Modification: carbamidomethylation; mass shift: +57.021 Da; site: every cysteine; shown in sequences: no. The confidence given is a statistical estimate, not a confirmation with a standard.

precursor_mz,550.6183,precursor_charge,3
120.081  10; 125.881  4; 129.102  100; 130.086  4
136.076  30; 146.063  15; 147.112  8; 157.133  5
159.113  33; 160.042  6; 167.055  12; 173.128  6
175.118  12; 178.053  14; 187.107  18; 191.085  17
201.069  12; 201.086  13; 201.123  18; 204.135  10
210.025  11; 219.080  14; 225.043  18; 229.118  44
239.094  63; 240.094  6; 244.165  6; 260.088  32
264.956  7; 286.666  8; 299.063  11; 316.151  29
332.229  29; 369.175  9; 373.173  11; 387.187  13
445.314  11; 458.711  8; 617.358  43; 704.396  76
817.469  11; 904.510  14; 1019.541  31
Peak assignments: y1 147.112 | y2 204.135 | y3 332.229 | y4 445.314 | y6 617.358 | y7 704.396 | y9 904.510 | y10 1019.541 | b2 219.080 | y1-H2O 129.102 | y1-NH3 130.086 | y2-NH3 187.107 | b2-H2O 201.069 | a2 191.085 | internal SGD 260.088 | internal SVE 316.151 | internal LSGD 373.173 | internal SVEA 387.187
Best candidate: MSVEALDSLSGDLKGK, 0.99
Modifications: none
Precursor mass error: -0.7 ppm
Explained intensity: 55%
Bonds covered: 9 of 15
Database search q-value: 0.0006
Order taken from the database: M1-S2, V3-L6, S8-L9, G11-D12

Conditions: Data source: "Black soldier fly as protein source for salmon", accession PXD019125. Sample: Salmo salar. The study tested how diets with graded levels of black soldier fly larvae meal or paste, replacing part of the protein of a fishmeal and plant protein control diet, affect gut health, immune response and the skin mucus proteome of pre-smolt Atlantic salmon. Seven diets (two controls, three larvae meal levels, two larvae paste levels) were fed to triplicate tanks for seven weeks, and skin mucus from three fish per diet was analysed by label-free proteomics. Recorded for this sample: material: skin mucus; time: 7 weeks of feeding. Digestion: trypsin. The instrument in this experiment was Q Exactive; ions were fragmented by HCD.